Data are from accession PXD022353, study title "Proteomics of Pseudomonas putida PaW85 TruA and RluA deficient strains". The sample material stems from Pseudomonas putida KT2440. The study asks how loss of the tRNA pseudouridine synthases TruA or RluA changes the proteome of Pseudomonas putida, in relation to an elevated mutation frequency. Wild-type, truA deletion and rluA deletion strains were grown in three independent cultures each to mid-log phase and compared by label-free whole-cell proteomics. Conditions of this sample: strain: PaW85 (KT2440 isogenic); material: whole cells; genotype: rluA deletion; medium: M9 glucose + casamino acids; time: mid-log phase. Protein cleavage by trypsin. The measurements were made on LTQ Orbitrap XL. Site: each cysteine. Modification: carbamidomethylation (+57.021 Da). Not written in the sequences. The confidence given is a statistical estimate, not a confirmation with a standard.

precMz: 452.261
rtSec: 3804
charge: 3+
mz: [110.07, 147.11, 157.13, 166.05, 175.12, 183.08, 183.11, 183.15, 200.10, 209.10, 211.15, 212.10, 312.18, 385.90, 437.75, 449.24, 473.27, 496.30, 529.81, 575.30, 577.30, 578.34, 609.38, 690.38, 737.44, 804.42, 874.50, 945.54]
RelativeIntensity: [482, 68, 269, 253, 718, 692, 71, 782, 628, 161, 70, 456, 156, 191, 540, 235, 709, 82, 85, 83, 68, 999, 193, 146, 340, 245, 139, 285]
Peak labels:
Imm-H	110.07
y1	175.12
b2-NH3	183.08
internal PI-CO	183.15
b2	200.10
internal AH	209.10
internal PI	211.15
y10^3	385.90
y7^2	437.75
y8^2	473.27
y4	496.30
y9^2	529.81
y10^2	578.34
y5	609.38
y6	737.44
y7	874.50
y8	945.54
Possible identities:
- AQPIAHQLHIAR (confidence 0.99)
Chemical formula: C60H99N21O15
Calculated mass: 1353.7630 Da
Explained intensity: 78%
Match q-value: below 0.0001
Species: Pseudomonas putida
Observed mass: 1353.761 Da